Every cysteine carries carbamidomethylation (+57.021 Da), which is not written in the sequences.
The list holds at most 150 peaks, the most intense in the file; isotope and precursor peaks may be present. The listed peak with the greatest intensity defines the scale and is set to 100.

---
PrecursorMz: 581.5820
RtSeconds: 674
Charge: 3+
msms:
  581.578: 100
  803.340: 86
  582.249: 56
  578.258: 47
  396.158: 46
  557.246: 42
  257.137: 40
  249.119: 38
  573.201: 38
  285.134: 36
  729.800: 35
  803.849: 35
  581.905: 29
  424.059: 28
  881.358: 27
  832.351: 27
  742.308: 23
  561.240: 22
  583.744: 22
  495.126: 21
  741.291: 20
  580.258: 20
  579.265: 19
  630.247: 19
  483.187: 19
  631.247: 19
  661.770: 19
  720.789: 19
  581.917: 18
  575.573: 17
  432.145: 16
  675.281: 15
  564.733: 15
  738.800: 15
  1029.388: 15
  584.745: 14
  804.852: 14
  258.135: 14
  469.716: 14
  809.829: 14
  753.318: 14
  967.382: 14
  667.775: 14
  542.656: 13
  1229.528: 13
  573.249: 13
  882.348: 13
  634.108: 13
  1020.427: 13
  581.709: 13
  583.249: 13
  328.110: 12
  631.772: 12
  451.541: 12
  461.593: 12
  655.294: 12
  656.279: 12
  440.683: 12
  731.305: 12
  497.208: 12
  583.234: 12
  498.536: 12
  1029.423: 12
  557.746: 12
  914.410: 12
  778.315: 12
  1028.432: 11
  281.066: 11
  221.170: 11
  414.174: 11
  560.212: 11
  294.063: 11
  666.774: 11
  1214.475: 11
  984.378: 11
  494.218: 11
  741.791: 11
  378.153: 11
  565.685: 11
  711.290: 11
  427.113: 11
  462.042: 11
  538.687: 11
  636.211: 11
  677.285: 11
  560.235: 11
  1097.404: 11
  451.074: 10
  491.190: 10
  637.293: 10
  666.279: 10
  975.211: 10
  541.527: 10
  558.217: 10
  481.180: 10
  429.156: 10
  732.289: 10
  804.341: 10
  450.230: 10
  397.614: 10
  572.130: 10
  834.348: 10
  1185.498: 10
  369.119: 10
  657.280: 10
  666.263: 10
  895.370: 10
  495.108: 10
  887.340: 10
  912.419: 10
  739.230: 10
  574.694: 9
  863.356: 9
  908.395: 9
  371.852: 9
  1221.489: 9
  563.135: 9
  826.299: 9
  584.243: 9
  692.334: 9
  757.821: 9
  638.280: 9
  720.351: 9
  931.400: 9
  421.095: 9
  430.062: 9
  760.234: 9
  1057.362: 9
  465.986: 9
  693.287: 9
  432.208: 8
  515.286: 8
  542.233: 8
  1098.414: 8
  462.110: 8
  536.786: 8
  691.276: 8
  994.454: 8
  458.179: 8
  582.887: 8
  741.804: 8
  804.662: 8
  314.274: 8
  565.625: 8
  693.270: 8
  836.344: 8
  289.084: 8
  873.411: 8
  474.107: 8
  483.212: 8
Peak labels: 257.137 (a2) | 285.134 (b2) | 396.158 (b3-H2O) | 414.174 (b3) | 497.208 (b4-H2O) | 557.246 (y9^2+) | 557.746 (y9^2+ 13C) | 560.235 (y5-H2O) | 561.240 (y5-NH3) | 575.573 (parent-H2O^3+) | 578.258 (y5) | 579.265 (y5 13C) | 581.578 (parent^3+) | 581.917 (parent^3+ 13C) | 583.234 (b9^2+) | 630.247 (b5) | 631.772 (b10^2+) | 656.279 (y11-H2O^2+) | 666.279 (b11-H2O^2+) | 666.774 (b11-NH3^2+) | 675.281 (b11^2+) | 693.287 (y6) | 720.789 (y12-H2O^2+) | 729.800 (y12^2+) | 731.305 (b6) | 803.340 (y13^2+) | 803.849 (y13^2+ 13C) | 832.351 (y7-NH3)
Match: HFETDTYRDPSCSK - 99%
Modified residues: only the fixed ones; Formula: C73H107N21O27S; Theoretical neutral mass: 1741.7366 Da; Error: -7.1 ppm; Explained intensity: 33%; Backbone bonds with an ion: 9 of 13; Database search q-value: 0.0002; Stretches of unproven order: T4-D5, Y7-R8, C12-K14

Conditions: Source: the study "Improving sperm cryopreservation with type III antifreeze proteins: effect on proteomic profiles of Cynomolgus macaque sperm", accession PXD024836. Experimental condition: organism: Macaca fascicularis; material: sperm. The digestion used trypsin. These spectra were measured on timsTOF Pro.